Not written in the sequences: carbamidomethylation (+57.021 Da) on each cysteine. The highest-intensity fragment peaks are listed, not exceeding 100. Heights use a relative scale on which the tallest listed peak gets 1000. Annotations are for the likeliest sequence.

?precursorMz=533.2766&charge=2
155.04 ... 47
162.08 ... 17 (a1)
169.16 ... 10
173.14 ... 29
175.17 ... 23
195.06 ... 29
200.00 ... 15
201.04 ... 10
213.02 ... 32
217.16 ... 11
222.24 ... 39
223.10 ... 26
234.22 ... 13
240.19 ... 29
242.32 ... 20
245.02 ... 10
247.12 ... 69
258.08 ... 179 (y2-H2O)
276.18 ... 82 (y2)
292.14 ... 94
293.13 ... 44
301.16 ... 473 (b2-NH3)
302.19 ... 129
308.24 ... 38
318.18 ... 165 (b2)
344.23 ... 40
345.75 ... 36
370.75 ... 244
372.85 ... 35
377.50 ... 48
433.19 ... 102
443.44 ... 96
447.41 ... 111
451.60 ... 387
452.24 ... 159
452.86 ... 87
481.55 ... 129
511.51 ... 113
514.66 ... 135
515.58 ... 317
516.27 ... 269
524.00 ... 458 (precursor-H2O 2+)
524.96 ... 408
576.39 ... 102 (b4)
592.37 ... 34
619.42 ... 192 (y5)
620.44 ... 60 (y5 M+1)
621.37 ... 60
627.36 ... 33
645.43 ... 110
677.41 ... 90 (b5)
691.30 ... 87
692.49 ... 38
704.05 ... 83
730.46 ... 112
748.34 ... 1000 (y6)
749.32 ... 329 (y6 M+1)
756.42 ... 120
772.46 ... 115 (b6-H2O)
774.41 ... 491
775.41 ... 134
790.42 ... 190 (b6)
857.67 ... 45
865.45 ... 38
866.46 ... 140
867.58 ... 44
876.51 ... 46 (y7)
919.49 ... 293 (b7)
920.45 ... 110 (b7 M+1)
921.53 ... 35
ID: [+26.0157]-YKEETIEK (70%)
Neutral mass: 1064.539 Da

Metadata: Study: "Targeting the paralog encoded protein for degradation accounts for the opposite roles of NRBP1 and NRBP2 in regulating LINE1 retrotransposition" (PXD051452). Taxon: Homo sapiens. Conditions of this sample: strain: MCF-7; material: cells; extract: immunoprecipitate, in-gel trypsin digest. The protease used was trypsin. Fragment masses are of low resolution, good to about 0.5 m/z.